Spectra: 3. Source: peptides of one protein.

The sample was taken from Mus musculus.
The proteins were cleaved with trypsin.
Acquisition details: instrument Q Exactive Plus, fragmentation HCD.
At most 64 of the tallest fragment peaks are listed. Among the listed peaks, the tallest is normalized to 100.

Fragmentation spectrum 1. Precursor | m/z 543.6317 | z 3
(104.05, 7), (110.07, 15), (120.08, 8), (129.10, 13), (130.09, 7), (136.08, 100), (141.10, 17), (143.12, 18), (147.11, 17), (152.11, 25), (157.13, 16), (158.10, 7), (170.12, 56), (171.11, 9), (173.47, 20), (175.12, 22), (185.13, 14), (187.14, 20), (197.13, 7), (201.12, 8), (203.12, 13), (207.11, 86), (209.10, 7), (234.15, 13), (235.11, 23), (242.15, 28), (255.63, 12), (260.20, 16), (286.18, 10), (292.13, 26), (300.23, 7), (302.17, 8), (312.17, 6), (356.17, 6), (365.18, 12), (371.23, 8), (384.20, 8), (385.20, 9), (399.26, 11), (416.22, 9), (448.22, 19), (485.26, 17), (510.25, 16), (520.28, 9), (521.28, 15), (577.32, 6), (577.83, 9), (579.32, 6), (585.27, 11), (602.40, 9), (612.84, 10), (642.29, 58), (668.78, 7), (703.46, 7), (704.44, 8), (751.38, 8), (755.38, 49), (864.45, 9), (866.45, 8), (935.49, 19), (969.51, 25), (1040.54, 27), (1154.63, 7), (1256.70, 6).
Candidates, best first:
1) AYGLALAK[hydroxyisobutyryl]LGHASDR: highly likely
Annotation: H immonium at 110.07 | Y immonium at 136.08 | int GL-CO at 143.12 | int LA-CO at 157.13 | int GL at 171.11 | y1 at 175.12 | int LA at 185.13 | a2 at 207.11 | int HA at 209.10 | b2 at 235.11 | int GLA at 242.15 | int AK[hydroxyisobutyryl] at 286.18 | b3 at 292.13 | int LAK[hydroxyisobutyryl] at 399.26 | y4 at 448.22 | y8 2+ at 485.26 | y10 2+ at 577.32 | y5 at 585.27 | y11 2+ at 612.84 | y6 at 642.29 | y7 at 755.38 | y8 at 969.51 | y9 at 1040.54

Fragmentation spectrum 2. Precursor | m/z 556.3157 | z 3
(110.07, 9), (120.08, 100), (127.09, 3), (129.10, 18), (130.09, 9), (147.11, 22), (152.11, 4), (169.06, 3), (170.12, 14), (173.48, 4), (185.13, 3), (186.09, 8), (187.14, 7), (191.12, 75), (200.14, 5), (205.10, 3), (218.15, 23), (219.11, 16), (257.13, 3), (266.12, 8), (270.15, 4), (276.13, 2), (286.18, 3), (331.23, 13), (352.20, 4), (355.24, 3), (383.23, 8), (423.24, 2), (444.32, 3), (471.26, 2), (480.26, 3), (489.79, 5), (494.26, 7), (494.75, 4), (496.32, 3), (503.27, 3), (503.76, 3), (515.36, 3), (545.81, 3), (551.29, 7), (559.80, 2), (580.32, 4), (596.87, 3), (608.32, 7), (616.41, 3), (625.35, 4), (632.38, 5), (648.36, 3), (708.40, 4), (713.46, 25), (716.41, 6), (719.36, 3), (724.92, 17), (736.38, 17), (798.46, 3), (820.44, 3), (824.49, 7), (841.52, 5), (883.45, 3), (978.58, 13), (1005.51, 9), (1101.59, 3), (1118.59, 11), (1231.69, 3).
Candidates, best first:
1) AFGQAK[hydroxyisobutyryl]HQPTAIIAK: highly likely
Annotation: H immonium at 110.07 | F immonium at 120.08 | y1-H2O at 129.10 | y1-NH3 at 130.09 | y1 at 147.11 | int AI at 185.13 | int GQ at 186.09 | a2 at 191.12 | y2-H2O at 200.14 | int FG at 205.10 | y2 at 218.15 | b2 at 219.11 | int GQA at 257.13 | int HQ at 266.12 | int PTA at 270.15 | b3 at 276.13 | int AK[hydroxyisobutyryl] at 286.18 | y3 at 331.23 | int K[hydroxyisobutyryl]H at 352.20 | int PTAI at 383.23 | y4 at 444.32 | int GQAK[hydroxyisobutyryl] at 471.26 | int K[hydroxyisobutyryl]HQ at 480.26 | y9 2+ at 489.79 | int PTAII at 496.32 | y5 at 515.36 | int QAK[hydroxyisobutyryl]H at 551.29 | y10 2+ at 596.87 | y6 at 616.41 | y11 2+ at 632.38 | y7 at 713.46 | y13-NH3 2+ at 716.41 | y13 2+ at 724.92 | y14 2+ at 798.46 | y8-NH3 at 824.49 | y8 at 841.52 | y9 at 978.58

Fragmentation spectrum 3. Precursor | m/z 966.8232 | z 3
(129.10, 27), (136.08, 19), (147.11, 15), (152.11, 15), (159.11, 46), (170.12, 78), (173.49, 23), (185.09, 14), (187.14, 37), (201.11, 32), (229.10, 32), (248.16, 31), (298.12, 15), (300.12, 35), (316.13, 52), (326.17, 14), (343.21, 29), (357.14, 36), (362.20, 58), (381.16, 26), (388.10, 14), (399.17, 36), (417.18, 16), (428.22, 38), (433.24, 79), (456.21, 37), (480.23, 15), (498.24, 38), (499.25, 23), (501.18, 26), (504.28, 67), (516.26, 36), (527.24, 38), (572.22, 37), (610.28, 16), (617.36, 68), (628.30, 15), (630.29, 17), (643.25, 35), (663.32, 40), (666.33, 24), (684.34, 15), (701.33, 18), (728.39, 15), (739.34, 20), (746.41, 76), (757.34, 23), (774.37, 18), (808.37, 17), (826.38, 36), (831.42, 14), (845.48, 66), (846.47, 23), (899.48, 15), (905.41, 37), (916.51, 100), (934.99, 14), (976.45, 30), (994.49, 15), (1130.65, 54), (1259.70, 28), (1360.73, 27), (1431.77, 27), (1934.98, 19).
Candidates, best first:
1) SVPMSTVFYPSDGVATEK[hydroxyisobutyryl]AVELAANTK: highly likely
Annotation: y1-H2O at 129.10 | Y immonium at 136.08 | y1 at 147.11 | a2 at 159.11 | int PS at 185.09 | int PM-CO at 201.11 | int PM at 229.10 | y2 at 248.16 | int PMS-H2O at 298.12 | int PSD at 300.12 | int PMS at 316.13 | y3 at 362.20 | int PMST at 417.18 | y4 at 433.24 | int PSDGV at 456.21 | y5 at 504.28 | int PSDGVA at 527.24 | y6 at 617.36 | int PMSTVF at 663.32 | b7-H2O at 684.34 | y7-H2O at 728.39 | y7 at 746.41 | b8-H2O at 831.42 | y8 at 845.48 | y9-NH3 at 899.48 | y9 at 916.51 | y18-H2O 2+ at 934.99 | y10 at 1130.65 | y11 at 1259.70 | y12 at 1360.73 | y13 at 1431.77

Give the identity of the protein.
Transketolase (Tkt, P40142).

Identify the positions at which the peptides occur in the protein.
AFGQAKHQPTAIIAK (227-241), AYGLALAKLGHASDR (320-334), SVPMSTVFYPSDGVATEKAVELAANTK (439-465).

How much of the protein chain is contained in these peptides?
The covered part amounts to 57 of 623 residues (9%).